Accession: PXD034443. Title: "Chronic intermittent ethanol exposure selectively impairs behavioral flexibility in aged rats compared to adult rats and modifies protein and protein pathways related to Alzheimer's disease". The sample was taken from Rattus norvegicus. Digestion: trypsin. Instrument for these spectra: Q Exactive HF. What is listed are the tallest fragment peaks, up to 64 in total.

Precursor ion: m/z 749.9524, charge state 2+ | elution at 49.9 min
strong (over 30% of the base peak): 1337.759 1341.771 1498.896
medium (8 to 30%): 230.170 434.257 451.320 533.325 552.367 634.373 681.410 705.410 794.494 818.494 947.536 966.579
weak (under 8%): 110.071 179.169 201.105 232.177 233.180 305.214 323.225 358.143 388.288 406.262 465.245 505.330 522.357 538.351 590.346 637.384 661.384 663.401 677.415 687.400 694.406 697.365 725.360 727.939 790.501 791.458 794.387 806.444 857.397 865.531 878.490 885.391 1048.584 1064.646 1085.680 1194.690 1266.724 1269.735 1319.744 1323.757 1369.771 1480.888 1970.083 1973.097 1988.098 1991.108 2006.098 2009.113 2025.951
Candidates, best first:
* [+304.2071]-EVTAIETK[+304.2071] (very strong, 99%)
Molecular formula: C54[13C]14H117N11[15N]4O21
Calculated monoisotopic mass: 1497.8900 Da
Share of listed intensity explained: 57%
Precursor neutral mass: 1497.890 Da
Order not shown by the fragments: none
Explained peaks: 305.21 [intact tag], 406.26 [a1], 434.26 [b1], 451.32 [y1], 505.33 [a2], 533.33 [b2], 552.37 [y2], 634.37 [b3], 663.40 [y3-H2O], 677.42 [a4], 681.41 [y3], 687.40 [b4-H2O], 705.41 [b4], 790.50 [a5], 794.49 [y4], 818.49 [b5], 865.53 [y5], 947.54 [b6], 966.58 [y6], 1048.58 [b7], 1498.90 [p]